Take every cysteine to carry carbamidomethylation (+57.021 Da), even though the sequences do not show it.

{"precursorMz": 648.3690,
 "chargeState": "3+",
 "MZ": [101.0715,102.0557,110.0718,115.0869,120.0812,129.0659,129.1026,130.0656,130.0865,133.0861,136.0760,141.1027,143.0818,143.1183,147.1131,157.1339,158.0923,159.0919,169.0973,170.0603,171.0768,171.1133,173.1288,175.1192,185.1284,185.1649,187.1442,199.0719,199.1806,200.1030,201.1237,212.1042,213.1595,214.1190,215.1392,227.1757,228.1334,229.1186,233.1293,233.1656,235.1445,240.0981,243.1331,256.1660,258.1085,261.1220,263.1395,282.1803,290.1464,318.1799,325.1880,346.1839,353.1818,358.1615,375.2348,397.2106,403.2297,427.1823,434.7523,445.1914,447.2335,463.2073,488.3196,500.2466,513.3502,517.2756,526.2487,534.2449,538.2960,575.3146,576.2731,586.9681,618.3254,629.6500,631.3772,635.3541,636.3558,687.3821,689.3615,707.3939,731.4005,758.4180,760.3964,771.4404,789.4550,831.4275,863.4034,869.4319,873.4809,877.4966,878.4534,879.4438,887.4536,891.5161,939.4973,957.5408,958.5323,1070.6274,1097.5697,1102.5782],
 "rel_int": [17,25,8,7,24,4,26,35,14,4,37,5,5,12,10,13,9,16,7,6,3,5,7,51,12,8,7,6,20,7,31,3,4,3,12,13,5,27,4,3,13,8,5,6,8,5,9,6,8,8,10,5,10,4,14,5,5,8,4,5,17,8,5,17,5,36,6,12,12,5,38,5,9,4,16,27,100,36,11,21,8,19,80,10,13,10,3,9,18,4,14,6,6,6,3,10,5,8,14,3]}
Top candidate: YVAQLLTPALIIAETNGR
ID confidence: firm
Chemical formula: C88H147N23O26
Theoretical neutral mass: 1942.0888 Da
Error: -1.8 ppm
Explained intensity: 29%
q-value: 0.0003
Protein match: RuvB-like helicase (Tb04.2L9.390, Q581V4)
Location: 407-424
Measured neutral mass: 1942.085 Da
Residues the ladder does not order: Y1-V2, A3-L5, L6-T7, P8-A9, I12-A13, N16-G17
Assigned peaks: {"Imm-Q": 101.0715, "Imm-E": 102.0557, "Imm-Y": 136.0760, "y1-NH3": 158.0923, "y1": 175.1192, "a2": 235.1445, "b2": 263.1395, "int. PAL": 282.1803, "y3": 346.1839, "y4": 447.2335, "b5": 575.3146, "y5": 576.2731, "y7": 760.3964, "b7-H2O": 771.4404, "b7": 789.4550, "y8": 873.4809, "b9": 957.5408, "b10": 1070.6274}

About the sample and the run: Origin (species): Trypanosoma brucei. The sample: material: cells; time: bloodstream form. The proteins underwent trypsin digestion. The peptides were measured on Q Exactive. Fragments with a clear isotope pattern were recalculated as singly charged ions.